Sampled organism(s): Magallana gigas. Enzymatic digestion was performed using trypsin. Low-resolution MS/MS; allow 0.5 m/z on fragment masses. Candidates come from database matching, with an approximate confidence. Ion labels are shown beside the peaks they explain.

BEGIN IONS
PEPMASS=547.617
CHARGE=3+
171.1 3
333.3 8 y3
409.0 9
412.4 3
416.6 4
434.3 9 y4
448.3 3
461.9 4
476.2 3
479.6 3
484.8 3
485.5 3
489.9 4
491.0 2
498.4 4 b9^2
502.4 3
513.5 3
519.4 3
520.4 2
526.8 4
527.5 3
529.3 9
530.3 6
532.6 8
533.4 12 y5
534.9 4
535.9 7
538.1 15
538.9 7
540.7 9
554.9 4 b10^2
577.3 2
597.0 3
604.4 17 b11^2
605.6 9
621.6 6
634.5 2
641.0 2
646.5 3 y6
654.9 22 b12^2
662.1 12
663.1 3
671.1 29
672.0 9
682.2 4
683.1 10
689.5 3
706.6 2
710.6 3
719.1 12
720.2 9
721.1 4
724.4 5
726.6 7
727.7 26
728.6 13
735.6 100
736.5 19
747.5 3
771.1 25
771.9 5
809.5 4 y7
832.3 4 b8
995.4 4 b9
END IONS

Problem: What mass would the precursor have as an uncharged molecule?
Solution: 1639.829 Da, the result of (m/z minus 1.00728) times 3.

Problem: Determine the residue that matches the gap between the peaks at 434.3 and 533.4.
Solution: It works out to 99.1, which fits valine (V) (residue mass 99.1).

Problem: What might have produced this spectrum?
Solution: LADEFNAAYIVTGTR
Reliability: 99%
Could also be: -

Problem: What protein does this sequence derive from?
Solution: Stress response protein nhaX (CGI_10005974, K1QG28), residues 122 to 136 (other genes whose proteins hold it: 3).

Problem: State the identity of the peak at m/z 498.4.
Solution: The peak at m/z 498.4 comes from b9^2, that is, the first 9 residues (LADEFNAAY), charge 2+.

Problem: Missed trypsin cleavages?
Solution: Count: 0.

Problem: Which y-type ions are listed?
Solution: y3, y4, y5, y6 and y7.